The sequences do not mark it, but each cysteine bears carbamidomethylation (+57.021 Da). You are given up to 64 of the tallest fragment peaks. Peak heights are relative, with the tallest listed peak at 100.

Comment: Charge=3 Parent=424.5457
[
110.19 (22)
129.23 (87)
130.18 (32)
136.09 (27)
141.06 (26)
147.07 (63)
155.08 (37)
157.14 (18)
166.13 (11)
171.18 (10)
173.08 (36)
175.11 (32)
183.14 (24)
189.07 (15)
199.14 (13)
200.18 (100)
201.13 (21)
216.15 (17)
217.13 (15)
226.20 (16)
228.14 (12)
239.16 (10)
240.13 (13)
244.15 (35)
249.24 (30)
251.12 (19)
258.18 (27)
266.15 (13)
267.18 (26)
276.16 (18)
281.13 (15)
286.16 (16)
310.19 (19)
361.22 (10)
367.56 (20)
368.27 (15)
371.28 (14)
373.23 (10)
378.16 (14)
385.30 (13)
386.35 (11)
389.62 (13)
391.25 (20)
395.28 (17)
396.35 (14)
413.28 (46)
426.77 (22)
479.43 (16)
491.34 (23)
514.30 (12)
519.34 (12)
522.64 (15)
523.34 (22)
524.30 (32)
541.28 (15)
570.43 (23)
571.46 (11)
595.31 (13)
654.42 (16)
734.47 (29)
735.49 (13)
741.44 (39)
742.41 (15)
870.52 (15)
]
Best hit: NISSESIQHEK (confidence 99%)
Modified residues: none; Calculated mass: 1270.6153 Da; Explained intensity: 36%; Bonds covered: 9 of 10
Peak identities:
[
110.19 (22) (immonium H)
129.23 (87) (y1-H2O)
130.18 (32) (none)
136.09 (27) (none)
141.06 (26) (none)
147.07 (63) (y1)
155.08 (37) (none)
157.14 (18) (none)
166.13 (11) (none)
171.18 (10) (none)
173.08 (36) (none)
175.11 (32) (none)
183.14 (24) (none)
189.07 (15) (none)
199.14 (13) (none)
200.18 (100) (a2)
201.13 (21) (none)
216.15 (17) (none)
217.13 (15) (none)
226.20 (16) (none)
228.14 (12) (b2)
239.16 (10) (none)
240.13 (13) (none)
244.15 (35) (none)
249.24 (30) (none)
251.12 (19) (none)
258.18 (27) (none)
266.15 (13) (b5++)
267.18 (26) (none)
276.16 (18) (y2)
281.13 (15) (none)
286.16 (16) (none)
310.19 (19) (none)
361.22 (10) (none)
367.56 (20) (none)
368.27 (15) (none)
371.28 (14) (y6++)
373.23 (10) (none)
378.16 (14) (none)
385.30 (13) (none)
386.35 (11) (none)
389.62 (13) (none)
391.25 (20) (none)
395.28 (17) (y3-H2O)
396.35 (14) (none)
413.28 (46) (y3)
426.77 (22) (none)
479.43 (16) (y8++)
491.34 (23) (none)
514.30 (12) (none)
519.34 (12) (none)
522.64 (15) (none)
523.34 (22) (none)
524.30 (32) (none)
541.28 (15) (y4)
570.43 (23) (none)
571.46 (11) (none)
595.31 (13) (none)
654.42 (16) (y5)
734.47 (29) (none)
735.49 (13) (none)
741.44 (39) (y6)
742.41 (15) (y6 iso1)
870.52 (15) (y7)
]

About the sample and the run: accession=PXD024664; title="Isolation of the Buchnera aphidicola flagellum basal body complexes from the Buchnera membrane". Source organism: Buchnera aphidicola str. APS (Acyrthosiphon pisum). Sample details: strain: APS (symbiont of Acyrthosiphon pisum); material: Buchnera cells isolated from pea aphids; host: Acyrthosiphon pisum line LSR1, 4th instar. Digestion was done with trypsin. Acquired on Orbitrap Fusion. The fragment scans are low resolution (about ±0.5 m/z).